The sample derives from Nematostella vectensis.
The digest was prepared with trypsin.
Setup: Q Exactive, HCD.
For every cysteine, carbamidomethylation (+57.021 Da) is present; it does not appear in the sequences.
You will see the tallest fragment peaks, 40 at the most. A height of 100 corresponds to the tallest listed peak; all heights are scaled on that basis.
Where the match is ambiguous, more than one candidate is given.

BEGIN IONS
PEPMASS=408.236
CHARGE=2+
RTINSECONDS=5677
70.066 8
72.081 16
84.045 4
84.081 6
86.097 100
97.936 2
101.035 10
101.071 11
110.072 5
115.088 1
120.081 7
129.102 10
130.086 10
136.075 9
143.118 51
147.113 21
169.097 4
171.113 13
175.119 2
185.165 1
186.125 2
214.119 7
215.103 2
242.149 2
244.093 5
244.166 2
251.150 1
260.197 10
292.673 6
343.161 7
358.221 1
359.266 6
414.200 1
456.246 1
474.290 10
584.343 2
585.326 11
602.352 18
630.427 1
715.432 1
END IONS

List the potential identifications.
{"[+43.0058]-GLQDVLK": "high"}

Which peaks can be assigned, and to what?
V immonium at 72.081; Q-NH3 immonium at 84.045; K-NH3 immonium at 84.081; L/I immonium at 86.097; b1 at 101.035; Q immonium at 101.071; y1-H2O at 129.102; y1-NH3 at 130.086; y1 at 147.113; a2 at 186.125; b2 at 214.119; DV internal at 215.103; LQ internal at 242.149; QD internal at 244.093; y2 at 260.197; y5-H2O++ at 292.673; QDV internal at 343.161; y6++ at 358.221; y3 at 359.266; LQDV internal at 456.246; y4 at 474.290; y5-H2O at 584.343; y5-NH3 at 585.326; y5 at 602.352; y6 at 715.432

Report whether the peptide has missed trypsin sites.
No missed sites.

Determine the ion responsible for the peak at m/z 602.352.
The peak at m/z 602.352 comes from y5, that is, the last 5 residues (QDVLK), charge 1+.